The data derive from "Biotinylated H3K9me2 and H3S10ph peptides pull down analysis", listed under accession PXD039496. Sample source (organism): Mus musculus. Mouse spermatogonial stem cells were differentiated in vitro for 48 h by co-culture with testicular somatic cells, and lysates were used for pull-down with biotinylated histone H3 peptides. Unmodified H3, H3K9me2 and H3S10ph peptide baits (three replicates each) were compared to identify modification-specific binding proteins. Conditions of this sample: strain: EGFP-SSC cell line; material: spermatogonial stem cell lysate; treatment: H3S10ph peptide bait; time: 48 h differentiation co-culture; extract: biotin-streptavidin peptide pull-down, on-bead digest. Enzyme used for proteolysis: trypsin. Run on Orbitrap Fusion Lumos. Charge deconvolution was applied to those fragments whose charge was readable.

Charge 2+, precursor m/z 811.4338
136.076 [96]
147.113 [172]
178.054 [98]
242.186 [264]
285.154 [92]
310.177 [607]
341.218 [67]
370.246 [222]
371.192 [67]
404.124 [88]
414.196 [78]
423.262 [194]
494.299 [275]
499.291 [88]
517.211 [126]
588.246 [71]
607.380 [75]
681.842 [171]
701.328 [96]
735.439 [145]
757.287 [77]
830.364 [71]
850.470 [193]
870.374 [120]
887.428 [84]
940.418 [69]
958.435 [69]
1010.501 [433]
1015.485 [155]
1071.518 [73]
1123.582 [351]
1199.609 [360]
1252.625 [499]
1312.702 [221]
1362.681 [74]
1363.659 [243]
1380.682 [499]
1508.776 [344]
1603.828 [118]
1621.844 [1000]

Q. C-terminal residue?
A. The residue is lysine (K).

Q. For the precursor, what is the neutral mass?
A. The m/z less the proton mass (1.00728), all multiplied by 2, is 1620.853 Da.

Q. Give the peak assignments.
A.
147.11 → y1
310.18 → y2
423.26 → y3
494.30 → y4
607.38 → y5
735.44 → y6
850.47 → y7
1010.50 → y8
1123.58 → y9
1252.63 → y10
1380.68 → y11
1508.78 → y12
242.19 → b2
370.25 → b3
499.29 → b4
887.43 → b7
1015.49 → b8
1199.61 → b10
1312.70 → b11
1362.68 → y11-H2O
1363.66 → y11-NH3
681.84 → y11-H2O++
371.19 → int(QEL)
404.12 → int(C[Carbamidomethyl]DQ)
517.21 → int(LC[Carbamidomethyl]DQ)
136.08 → imm. Y

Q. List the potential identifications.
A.
* LKQELC[Carbamidomethyl]DQIAIYK, confident

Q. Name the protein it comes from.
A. ATP-dependent RNA helicase DDX24 (Ddx24, Q9ESV0), residues 369 to 381.

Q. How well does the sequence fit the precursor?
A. That is an error of -0.9 ppm, since the calculated m/z is 811.4345.

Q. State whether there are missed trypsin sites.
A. Number missed: 1, directly after K2.